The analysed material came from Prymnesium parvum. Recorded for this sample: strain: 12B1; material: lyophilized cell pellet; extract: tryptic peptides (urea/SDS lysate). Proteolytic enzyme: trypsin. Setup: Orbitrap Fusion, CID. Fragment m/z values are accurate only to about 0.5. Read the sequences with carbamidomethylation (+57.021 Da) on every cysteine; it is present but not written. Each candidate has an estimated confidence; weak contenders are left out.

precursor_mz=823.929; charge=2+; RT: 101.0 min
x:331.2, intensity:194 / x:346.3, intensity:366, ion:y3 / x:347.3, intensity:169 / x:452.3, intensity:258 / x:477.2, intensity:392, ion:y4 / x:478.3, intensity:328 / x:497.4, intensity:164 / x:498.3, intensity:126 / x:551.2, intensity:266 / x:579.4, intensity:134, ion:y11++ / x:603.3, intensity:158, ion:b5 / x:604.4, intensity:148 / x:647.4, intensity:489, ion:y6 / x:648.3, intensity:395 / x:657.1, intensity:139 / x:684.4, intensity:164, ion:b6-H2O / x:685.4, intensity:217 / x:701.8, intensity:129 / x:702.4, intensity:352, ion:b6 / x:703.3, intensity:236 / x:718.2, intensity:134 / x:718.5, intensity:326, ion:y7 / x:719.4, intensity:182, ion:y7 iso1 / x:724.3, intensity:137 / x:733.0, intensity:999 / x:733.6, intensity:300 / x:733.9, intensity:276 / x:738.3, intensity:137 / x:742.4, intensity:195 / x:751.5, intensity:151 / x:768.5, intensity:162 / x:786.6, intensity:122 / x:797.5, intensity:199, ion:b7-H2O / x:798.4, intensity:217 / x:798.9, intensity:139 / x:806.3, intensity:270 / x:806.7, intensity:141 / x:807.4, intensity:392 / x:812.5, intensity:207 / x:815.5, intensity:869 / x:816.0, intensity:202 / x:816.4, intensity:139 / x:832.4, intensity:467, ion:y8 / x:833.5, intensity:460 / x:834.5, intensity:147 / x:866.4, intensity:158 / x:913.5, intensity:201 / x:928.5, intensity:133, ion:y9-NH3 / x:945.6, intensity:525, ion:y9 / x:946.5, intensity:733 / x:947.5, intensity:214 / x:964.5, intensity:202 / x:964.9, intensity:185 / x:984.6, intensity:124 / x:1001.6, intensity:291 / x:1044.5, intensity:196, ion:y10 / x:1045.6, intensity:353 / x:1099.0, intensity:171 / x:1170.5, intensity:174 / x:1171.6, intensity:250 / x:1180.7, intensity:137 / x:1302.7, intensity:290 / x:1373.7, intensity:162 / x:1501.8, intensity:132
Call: TLDCLVLNAGLMAQK (prob. 99%)
Modified residues: only the fixed ones | Molecular formula: C70H123N19O22S2 | Monoisotopic mass: 1645.8531 Da | Explained intensity: 25% | Measured neutral mass: 1645.843 Da